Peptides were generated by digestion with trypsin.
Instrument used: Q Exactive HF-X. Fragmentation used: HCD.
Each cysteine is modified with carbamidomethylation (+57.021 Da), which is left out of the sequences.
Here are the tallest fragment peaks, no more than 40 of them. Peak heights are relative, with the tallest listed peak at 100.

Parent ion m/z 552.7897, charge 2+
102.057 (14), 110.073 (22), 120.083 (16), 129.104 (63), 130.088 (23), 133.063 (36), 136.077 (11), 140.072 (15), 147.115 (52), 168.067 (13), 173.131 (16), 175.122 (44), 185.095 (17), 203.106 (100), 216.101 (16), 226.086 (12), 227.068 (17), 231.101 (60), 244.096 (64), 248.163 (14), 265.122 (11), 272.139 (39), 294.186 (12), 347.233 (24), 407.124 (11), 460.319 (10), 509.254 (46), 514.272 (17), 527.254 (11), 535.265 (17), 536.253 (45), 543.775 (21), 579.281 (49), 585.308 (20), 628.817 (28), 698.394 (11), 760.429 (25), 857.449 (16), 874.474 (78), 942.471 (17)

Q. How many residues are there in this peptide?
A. The peptide has 10 residues.

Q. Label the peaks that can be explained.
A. 147.115 [y1]; 347.233 [y3]; 460.319 [y4]; 760.429 [y7]; 874.474 [y8]; 231.101 [b2]; 129.104 [y1-H2O]; 130.088 [y1-NH3]; 857.449 [y8-NH3]; 203.106 [a2]; 102.057 [imm(E)]

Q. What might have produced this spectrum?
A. TENGNEITVK
Confidence: 0.99